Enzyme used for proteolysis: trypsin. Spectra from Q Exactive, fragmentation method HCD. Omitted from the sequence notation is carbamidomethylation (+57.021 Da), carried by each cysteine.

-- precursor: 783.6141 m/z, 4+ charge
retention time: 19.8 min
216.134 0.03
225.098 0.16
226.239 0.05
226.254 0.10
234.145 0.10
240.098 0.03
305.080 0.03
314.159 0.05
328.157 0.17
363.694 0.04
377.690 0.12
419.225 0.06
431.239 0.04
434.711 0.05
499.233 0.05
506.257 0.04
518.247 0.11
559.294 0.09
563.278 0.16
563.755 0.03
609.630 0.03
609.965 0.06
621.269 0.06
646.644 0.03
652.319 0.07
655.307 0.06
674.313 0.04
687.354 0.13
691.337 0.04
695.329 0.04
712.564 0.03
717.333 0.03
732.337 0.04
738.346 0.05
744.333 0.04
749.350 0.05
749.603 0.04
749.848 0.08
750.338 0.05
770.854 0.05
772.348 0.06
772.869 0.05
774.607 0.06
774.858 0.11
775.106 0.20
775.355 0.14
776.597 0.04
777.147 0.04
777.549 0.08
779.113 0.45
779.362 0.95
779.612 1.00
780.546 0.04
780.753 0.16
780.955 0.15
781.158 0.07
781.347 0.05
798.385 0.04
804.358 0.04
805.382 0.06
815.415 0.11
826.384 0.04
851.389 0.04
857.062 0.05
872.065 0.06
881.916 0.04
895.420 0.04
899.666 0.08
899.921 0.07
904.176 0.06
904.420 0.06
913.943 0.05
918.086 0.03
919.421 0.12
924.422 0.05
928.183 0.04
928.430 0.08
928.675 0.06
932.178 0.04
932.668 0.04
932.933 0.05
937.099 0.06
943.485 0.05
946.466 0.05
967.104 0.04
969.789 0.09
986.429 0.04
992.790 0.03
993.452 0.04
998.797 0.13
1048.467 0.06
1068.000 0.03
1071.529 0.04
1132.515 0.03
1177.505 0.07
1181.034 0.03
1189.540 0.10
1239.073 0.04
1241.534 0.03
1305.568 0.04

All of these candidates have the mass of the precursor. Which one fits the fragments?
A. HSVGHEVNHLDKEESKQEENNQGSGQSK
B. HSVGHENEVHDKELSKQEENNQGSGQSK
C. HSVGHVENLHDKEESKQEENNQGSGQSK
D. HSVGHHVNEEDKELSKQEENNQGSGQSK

Option D, HSVGHHVNEEDKELSKQEENNQGSGQSK.

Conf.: near certain, 99%
Peak assignments:
mz,ion
216.134,y2-H2O
225.098,b2
234.145,y2
328.157,b6²⁺
377.690,b7²⁺
419.225,y4
434.711,b8²⁺
499.233,b9²⁺
506.257,y5
518.247,b5
563.278,y6
563.755,b10²⁺
609.630,b16³⁺
609.965,b16³⁺ iso1
621.269,b11²⁺
652.319,b17³⁺
655.307,b6
674.313,y7-NH3
691.337,y7
695.329,b18³⁺
717.333,y13²⁺
738.346,b19³⁺
749.350,y27⁴⁺
749.603,y27⁴⁺ iso1
749.848,y27⁴⁺ iso2
779.113,p-H2O⁴⁺
779.362,p-NH3⁴⁺
779.612,p-NH3⁴⁺ iso1
805.382,y8
826.384,y22³⁺
851.389,b8-NH3
857.062,b22³⁺
872.065,y23³⁺
881.916,y16²⁺
913.943,b16²⁺
919.421,y9
969.789,y26³⁺
998.797,y27³⁺
1048.467,y10
1068.000,y19²⁺
1132.515,y20²⁺
1177.505,y11
1181.034,y21-NH3²⁺
1189.540,y21²⁺
1239.073,y22²⁺
1241.534,b11
1305.568,y12